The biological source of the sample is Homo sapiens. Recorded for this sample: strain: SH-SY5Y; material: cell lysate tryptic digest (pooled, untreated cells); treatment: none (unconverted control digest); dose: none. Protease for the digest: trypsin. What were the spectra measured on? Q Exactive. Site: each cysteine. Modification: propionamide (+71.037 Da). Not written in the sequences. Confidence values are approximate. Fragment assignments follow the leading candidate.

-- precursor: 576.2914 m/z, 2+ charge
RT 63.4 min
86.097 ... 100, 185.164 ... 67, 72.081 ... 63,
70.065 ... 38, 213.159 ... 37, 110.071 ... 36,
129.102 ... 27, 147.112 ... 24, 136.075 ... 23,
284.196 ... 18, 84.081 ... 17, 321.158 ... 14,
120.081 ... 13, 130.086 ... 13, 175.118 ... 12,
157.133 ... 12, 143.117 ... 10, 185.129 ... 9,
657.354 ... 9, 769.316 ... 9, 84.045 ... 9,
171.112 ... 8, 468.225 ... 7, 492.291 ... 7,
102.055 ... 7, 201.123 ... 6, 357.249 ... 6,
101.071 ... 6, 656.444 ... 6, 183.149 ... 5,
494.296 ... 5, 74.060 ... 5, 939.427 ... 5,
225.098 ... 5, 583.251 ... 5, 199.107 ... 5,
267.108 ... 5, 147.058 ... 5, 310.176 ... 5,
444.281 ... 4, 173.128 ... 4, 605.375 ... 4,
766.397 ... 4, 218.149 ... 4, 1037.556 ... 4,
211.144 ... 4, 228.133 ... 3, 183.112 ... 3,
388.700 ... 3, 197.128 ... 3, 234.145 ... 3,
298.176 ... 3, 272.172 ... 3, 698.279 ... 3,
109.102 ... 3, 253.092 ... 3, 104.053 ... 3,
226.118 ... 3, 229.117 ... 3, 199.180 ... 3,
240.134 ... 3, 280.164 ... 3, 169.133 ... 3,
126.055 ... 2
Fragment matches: 72.081 -> immonium V, 84.081 -> immonium K-17, 86.097 -> immonium L/I, 120.081 -> immonium F, 129.102 -> y1-18, 130.086 -> y1-17, 143.117 -> int(AV-28), 147.112 -> y1, 157.133 -> int(IA-28), 171.112 -> int(AV), 185.129 -> int(IA), 185.164 -> a2, 213.159 -> b2, 284.196 -> b3, 321.158 -> y2, 468.225 -> y3, 583.251 -> y4, 698.279 -> y5, 769.316 -> y6, 939.427 -> y8
Likeliest peptide: VIAVADDFCK
Conf.: 99%
Mods: only the fixed ones; Formula: C51H82N12O16S; Calculated monoisotopic mass: 1150.5692 Da; Precursor mass error: -0.9 ppm; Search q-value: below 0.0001